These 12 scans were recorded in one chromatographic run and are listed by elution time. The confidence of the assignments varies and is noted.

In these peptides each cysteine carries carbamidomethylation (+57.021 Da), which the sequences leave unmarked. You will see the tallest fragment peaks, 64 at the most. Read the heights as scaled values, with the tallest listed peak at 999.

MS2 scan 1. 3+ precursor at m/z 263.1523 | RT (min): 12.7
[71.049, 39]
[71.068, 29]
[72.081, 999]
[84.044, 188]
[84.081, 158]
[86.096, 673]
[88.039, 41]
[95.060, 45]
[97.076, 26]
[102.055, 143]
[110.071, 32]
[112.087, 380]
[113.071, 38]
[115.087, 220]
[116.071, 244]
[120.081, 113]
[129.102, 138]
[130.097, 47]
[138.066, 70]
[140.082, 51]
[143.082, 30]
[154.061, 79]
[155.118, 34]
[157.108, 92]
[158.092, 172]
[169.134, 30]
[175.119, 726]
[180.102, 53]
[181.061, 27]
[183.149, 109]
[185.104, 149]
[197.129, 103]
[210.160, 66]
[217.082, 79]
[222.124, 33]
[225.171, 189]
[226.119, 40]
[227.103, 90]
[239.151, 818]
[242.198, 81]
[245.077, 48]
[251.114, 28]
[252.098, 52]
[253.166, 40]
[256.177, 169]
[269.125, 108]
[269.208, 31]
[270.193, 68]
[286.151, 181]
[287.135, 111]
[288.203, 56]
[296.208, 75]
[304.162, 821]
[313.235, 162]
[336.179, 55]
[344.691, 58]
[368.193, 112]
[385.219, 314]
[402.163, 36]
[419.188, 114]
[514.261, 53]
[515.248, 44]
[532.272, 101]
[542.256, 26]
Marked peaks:
m/z 72.081: imm(V)
m/z 84.044: imm(Q-NH3)
m/z 86.096: imm(L/I)
m/z 112.087: imm(R-NH3)
m/z 157.108: y1-H2O
m/z 158.092: y1-NH3
m/z 175.119: y1
m/z 269.125: b3-H2O
m/z 270.193: y2-H2O
m/z 287.135: b3
m/z 288.203: y2
m/z 368.193: b4-H2O
m/z 385.219: y3-NH3
Peptide call: SAQVNIR
Estimated probability: 25%

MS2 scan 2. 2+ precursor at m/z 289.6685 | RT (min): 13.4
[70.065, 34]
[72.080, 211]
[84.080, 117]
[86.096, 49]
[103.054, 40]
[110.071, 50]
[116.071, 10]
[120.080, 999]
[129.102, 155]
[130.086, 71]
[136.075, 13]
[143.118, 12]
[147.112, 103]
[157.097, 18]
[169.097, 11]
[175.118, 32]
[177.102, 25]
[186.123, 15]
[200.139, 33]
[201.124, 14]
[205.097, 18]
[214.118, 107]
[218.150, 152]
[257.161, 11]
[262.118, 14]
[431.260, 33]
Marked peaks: -
Peptide call: unknown

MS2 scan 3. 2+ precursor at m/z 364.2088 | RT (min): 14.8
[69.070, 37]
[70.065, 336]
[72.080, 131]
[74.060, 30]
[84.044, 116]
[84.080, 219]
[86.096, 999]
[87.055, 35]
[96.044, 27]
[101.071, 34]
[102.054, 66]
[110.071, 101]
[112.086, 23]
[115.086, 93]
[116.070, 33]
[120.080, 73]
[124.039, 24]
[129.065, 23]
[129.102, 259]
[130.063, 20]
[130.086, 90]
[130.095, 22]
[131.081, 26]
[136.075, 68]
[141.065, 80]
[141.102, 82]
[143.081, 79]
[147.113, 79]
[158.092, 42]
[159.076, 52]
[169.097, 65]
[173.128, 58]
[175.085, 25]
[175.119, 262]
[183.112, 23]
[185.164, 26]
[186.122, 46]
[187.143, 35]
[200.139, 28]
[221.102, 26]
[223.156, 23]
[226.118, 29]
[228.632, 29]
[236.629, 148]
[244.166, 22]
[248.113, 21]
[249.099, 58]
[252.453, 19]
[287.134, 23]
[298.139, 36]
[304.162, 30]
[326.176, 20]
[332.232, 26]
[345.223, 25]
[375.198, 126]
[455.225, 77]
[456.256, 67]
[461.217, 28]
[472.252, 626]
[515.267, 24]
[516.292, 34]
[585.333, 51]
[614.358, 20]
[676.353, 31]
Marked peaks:
m/z 70.065: imm(P)
m/z 84.044: imm(E-H2O)
m/z 86.096: imm(L/I)
m/z 102.054: imm(E)
m/z 112.086: imm(R-NH3)
m/z 115.086: a2
m/z 141.102: int. PA-CO
m/z 143.081: b2
m/z 158.092: y1-NH3
m/z 169.097: int. PA
m/z 175.119: y1
m/z 236.629: y4²⁺
m/z 287.134: y2-NH3
m/z 298.139: int. PAE
m/z 304.162: y2
m/z 375.198: y3
m/z 455.225: y4-NH3
m/z 472.252: y4
m/z 585.333: y5
Peptide call: AAIPAER
Estimated probability: 85%

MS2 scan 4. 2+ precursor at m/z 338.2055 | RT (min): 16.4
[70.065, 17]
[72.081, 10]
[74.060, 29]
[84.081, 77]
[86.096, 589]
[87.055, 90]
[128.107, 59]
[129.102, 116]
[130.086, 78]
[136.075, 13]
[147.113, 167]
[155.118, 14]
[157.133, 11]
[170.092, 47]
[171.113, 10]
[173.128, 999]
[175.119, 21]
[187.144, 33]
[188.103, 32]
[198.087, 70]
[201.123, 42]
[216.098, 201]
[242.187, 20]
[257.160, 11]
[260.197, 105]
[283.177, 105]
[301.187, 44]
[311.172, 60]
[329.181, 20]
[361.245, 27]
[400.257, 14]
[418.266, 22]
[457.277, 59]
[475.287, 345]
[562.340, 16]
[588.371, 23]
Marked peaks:
m/z 74.060: imm(T)
m/z 84.081: imm(K-NH3)
m/z 86.096: imm(L/I)
m/z 129.102: y1-H2O
m/z 130.086: y1-NH3
m/z 147.113: y1
m/z 171.113: int. LG
m/z 173.128: a2
m/z 198.087: int. GGT-H2O
m/z 201.123: b2
m/z 216.098: int. GGT
m/z 242.187: y2-H2O
m/z 260.197: y2
m/z 329.181: int. LGGT
m/z 361.245: y3
m/z 400.257: y4-H2O
m/z 418.266: y4
m/z 457.277: y5-H2O
m/z 475.287: y5
m/z 588.371: y6
Peptide call: SLGGTLK
Estimated probability: 98%

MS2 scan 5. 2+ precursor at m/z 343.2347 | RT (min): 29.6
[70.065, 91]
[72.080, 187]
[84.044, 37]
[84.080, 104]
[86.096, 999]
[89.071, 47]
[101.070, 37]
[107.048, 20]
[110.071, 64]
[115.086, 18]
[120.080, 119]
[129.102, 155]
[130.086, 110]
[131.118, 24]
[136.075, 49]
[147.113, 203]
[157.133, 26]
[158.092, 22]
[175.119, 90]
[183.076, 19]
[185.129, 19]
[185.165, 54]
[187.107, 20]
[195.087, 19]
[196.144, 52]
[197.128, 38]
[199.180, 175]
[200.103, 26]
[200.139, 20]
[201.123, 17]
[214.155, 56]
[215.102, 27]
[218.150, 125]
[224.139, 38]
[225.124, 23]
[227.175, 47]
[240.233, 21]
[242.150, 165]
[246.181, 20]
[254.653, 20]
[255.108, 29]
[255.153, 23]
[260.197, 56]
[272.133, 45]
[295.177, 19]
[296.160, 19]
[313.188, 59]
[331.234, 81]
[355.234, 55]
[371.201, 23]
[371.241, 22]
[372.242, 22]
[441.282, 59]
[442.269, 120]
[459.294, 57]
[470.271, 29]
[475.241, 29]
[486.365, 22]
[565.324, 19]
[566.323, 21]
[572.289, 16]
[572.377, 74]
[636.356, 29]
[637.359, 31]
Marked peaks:
m/z 72.080: imm(V)
m/z 84.080: imm(K-NH3)
m/z 86.096: imm(L/I)
m/z 129.102: y1-H2O
m/z 130.086: y1-NH3
m/z 147.113: y1
m/z 157.133: a2
m/z 185.129: b2
m/z 200.139: y2-H2O
m/z 201.123: y2-NH3
m/z 218.150: y2
m/z 242.150: int. AAV
m/z 331.234: y3
m/z 355.234: b4
m/z 572.377: y6
Peptide call: LAAVLAK
Estimated probability: 35%
Alternative assignments: LAAVIAK - 35%
The sequence fits with Ile and with Leu.

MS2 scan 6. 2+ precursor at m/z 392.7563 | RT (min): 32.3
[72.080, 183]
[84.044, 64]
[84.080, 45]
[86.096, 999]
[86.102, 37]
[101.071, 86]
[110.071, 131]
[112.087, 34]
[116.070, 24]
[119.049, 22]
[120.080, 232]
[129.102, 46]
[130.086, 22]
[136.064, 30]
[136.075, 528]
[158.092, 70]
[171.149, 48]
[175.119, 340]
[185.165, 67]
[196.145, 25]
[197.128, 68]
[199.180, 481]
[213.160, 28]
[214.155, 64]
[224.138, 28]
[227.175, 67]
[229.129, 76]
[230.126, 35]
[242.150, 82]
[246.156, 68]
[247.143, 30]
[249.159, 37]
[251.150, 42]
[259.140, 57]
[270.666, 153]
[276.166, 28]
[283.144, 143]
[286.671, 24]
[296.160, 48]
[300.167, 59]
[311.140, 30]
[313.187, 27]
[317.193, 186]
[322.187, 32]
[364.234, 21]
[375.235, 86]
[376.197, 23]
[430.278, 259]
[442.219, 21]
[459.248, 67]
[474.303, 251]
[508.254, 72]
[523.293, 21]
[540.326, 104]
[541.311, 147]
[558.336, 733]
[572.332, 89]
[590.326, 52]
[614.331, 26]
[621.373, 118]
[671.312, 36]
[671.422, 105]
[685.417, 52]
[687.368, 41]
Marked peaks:
m/z 84.044: imm(Q-NH3)
m/z 86.096: imm(L/I)
m/z 101.071: imm(Q)
m/z 112.087: imm(R-NH3)
m/z 158.092: y1-NH3
m/z 175.119: y1
m/z 199.180: a2
m/z 214.155: int. LQ-CO
m/z 227.175: b2
m/z 242.150: int. LQ
m/z 313.187: int. LQA
m/z 430.278: y4
m/z 541.311: y5-NH3
m/z 558.336: y5
m/z 671.422: y6
Peptide call: LLQAALR
Estimated probability: 65%

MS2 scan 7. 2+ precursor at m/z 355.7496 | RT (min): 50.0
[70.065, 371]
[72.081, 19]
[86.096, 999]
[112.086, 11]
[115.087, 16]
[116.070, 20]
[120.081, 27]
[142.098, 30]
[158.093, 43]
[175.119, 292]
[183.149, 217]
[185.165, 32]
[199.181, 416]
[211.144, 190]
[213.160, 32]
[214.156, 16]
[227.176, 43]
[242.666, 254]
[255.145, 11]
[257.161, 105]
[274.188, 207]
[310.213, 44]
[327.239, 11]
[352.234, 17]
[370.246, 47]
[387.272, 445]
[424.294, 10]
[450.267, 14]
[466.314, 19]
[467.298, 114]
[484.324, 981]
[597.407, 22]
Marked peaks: -
Peptide call: not identified

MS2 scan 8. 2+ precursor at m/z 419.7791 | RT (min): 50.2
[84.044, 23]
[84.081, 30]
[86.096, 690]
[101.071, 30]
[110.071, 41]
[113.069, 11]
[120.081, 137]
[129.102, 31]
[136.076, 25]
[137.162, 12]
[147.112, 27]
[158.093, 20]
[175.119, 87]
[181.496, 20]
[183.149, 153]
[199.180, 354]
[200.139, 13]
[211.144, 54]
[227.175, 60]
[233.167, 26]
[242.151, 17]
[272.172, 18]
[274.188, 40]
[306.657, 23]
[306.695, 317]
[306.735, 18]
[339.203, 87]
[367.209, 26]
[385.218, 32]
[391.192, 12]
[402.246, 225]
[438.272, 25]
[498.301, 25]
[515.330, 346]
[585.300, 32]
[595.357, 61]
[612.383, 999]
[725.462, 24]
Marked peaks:
m/z 86.096: imm(L/I)
m/z 158.093: y1-NH3
m/z 175.119: y1
m/z 183.149: int. LP-CO
m/z 199.180: a2
m/z 211.144: int. LP
m/z 227.175: b2
m/z 242.151: int. AVA
m/z 274.188: y2
m/z 306.695: y6²⁺
m/z 339.203: int. PAVA
m/z 438.272: int. PAVAV
m/z 498.301: y5-NH3
m/z 515.330: y5
m/z 595.357: y6-NH3
m/z 612.383: y6
m/z 725.462: y7
Peptide call: LLPAVAVR
Estimated probability: 85%

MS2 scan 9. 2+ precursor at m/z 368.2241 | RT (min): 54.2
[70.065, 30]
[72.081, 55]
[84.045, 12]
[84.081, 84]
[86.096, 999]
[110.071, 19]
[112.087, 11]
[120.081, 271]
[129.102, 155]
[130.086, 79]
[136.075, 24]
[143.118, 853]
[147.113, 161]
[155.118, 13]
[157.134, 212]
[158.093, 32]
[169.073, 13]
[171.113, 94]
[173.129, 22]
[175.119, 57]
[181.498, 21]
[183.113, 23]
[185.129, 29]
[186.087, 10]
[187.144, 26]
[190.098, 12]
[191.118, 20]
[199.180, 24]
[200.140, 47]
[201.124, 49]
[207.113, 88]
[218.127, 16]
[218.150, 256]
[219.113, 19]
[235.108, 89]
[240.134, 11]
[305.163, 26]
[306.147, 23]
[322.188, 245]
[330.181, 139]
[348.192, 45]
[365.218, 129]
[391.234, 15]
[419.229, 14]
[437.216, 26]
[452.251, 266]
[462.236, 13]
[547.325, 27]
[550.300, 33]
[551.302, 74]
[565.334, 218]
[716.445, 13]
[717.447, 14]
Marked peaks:
m/z 84.081: imm(K-NH3)
m/z 86.096: imm(L/I)
m/z 120.081: imm(F)
m/z 129.102: y1-H2O
m/z 130.086: y1-NH3
m/z 143.118: a2
m/z 147.113: y1
m/z 171.113: b2
m/z 191.118: int. FA-CO
m/z 200.140: y2-H2O
m/z 201.124: y2-NH3
m/z 207.113: int. SF-CO
m/z 218.150: y2
m/z 219.113: int. FA
m/z 235.108: int. SF
m/z 306.147: int. SFA
m/z 348.192: y3-NH3
m/z 365.218: y3
m/z 419.229: int. LSFA
m/z 452.251: y4
m/z 547.325: y5-H2O
m/z 565.334: y5
Peptide call: GLLSFAK
Estimated probability: 85%

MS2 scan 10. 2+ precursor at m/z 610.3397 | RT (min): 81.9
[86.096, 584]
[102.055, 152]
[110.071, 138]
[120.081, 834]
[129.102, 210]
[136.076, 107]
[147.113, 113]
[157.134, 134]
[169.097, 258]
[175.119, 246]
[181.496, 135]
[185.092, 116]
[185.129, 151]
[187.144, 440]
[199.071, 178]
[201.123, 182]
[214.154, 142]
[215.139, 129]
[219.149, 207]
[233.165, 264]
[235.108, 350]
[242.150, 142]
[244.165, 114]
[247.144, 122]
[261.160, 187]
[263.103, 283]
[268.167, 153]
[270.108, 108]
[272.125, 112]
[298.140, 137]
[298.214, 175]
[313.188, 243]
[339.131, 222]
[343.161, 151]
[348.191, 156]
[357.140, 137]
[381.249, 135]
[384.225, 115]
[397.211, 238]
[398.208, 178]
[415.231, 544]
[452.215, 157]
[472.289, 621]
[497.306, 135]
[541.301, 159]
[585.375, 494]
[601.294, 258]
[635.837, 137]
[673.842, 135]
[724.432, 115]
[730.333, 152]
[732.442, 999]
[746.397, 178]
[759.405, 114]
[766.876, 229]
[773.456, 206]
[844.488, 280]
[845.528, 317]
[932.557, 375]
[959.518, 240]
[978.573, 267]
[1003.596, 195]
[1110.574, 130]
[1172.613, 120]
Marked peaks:
m/z 86.096: imm(L/I)
m/z 102.055: a1
m/z 120.081: imm(F)
m/z 175.119: y1
m/z 199.071: b2-H2O
m/z 270.108: b3-H2O
m/z 348.191: int. SLF
m/z 357.140: b4-H2O
m/z 472.289: y4
m/z 585.375: y5
m/z 732.442: y6
m/z 845.528: y7
m/z 932.557: y8
m/z 1003.596: y9
Peptide call: ESASLFLPSLR
Estimated probability: 98%

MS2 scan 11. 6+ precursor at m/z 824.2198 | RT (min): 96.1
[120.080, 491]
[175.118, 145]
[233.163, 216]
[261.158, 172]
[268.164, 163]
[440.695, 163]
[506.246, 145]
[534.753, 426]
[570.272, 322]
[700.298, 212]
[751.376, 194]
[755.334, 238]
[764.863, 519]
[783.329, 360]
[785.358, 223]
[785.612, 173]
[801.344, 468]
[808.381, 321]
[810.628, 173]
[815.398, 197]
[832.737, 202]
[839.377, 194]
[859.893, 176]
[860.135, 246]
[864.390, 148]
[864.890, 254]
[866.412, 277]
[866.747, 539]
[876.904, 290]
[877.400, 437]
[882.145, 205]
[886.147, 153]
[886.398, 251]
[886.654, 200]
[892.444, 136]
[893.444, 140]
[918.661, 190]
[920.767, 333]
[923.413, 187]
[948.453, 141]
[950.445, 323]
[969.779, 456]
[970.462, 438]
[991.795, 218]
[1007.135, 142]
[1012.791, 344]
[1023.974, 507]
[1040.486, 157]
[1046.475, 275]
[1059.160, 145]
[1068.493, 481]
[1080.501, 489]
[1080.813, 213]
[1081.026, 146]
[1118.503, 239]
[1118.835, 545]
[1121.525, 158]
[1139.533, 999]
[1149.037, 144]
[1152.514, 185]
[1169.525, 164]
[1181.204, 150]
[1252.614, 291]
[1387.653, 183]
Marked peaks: -
Peptide call: none found

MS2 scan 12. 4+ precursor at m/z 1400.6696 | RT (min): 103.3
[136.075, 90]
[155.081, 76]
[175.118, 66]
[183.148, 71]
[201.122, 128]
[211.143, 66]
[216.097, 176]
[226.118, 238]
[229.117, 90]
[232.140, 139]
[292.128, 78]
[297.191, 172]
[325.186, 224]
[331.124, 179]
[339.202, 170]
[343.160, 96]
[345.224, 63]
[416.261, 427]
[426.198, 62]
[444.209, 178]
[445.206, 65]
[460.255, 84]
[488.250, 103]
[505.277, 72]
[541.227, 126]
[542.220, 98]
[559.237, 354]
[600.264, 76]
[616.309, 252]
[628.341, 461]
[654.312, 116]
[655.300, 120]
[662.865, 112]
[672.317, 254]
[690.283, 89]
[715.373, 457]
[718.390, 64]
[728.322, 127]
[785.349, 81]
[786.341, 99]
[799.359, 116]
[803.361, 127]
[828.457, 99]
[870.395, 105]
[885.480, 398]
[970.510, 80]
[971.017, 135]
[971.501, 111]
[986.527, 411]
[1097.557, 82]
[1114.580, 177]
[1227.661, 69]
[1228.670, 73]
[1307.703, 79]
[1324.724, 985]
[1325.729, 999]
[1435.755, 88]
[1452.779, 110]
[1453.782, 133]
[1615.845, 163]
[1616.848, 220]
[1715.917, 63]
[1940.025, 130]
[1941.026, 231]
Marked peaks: -
Peptide call: no confident match

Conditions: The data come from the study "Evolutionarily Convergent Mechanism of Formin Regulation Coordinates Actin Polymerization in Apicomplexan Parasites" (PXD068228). The sample comes from Toxoplasma gondii ME49. Digest: trypsin. The peptides were measured on Orbitrap Eclipse.